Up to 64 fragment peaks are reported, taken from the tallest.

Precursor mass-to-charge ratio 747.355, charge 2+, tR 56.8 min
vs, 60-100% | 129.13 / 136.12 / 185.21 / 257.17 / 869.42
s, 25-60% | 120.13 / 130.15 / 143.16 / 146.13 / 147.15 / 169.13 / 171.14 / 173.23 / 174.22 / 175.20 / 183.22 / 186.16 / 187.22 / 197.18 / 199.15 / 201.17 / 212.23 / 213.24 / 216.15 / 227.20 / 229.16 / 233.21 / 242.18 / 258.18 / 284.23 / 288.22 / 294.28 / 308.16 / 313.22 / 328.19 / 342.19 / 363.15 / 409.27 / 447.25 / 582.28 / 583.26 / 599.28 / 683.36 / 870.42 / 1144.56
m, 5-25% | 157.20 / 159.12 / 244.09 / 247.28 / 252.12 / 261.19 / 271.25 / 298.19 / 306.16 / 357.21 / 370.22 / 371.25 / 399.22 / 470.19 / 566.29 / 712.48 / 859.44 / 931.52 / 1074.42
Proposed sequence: AGQYSQFIW[Trp->Kynurenin]DFK
ID confidence: 0.90
Molecular formula: C71H96N16O20 | Share of listed intensity explained: 26% | Cleavages seen: 9 of 11 | Protein's organism: Escherichia coli
Annotated peaks: 120.13 is immonium F, 129.13 is b(2), 136.12 is immonium Y, 147.15 is y(1), 229.16 is a(3), 257.17 is b(3), 294.28 is y(2), 409.27 is y(3), 599.28 is y(4), 683.36 is y(10)++, 712.48 is y(5), 859.44 is y(6), 1074.42 is y(8)

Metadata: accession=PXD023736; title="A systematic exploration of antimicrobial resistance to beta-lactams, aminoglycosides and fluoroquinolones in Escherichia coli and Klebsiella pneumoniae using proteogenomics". Source species: Escherichia coli. Experimental condition: material: cell pellet; medium: Mueller-Hinton II broth; time: overnight culture. The peptides result from digestion with trypsin. Instrument: Orbitrap Fusion Lumos, HCD. Fragments were measured at unit resolution, so match them within 0.5 m/z.